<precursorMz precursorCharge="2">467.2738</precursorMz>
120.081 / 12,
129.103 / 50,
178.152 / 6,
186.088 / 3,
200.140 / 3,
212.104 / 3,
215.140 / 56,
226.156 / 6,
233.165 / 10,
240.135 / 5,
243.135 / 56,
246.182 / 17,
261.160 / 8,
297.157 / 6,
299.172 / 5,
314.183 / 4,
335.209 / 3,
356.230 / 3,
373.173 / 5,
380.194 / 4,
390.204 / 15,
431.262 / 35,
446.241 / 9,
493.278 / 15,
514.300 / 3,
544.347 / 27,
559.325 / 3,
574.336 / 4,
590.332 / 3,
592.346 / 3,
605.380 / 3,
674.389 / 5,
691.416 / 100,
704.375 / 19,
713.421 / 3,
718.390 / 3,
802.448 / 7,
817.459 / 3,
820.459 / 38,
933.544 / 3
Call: LEFLGQKV [0.99]
Mods: none; Molecular formula: C44H72N10O12; Monoisotopic mass: 932.5331 Da; Explained intensity: 73%; Bond coverage: 5 of 7; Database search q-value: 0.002; Protein: Rap1 GTPase-activating protein 1 (RAP1GAP, P47736); Location: 224-231; Stretches of unproven order: G5-Q6, K7-V8
Interpreted peaks: y6 = 691.416; a2 = 215.140; b2 = 243.135; y7 = 820.459; y4 = 431.262; y5 = 544.347; y2 = 246.182; b3 = 390.204; imm(F) = 120.081; FL-CO internal = 233.165; FLGQ internal = 446.241; FL internal = 261.160; y7-H2O = 802.448; y6-NH3 = 674.389; LGQ internal = 299.172; GQK internal = 314.183; parent = 933.544; y3-H2O = 356.230; GQ internal = 186.088

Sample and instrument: The origin of the sample is Homo sapiens. Experimental condition: strain: ECN90 beta-cell line; material: pancreatic beta cells; treatment: interferon-alpha; fraction: odd HPLC fractions pool. These peptides were analyzed without prior protease digestion. Spectrometer: Q Exactive HF.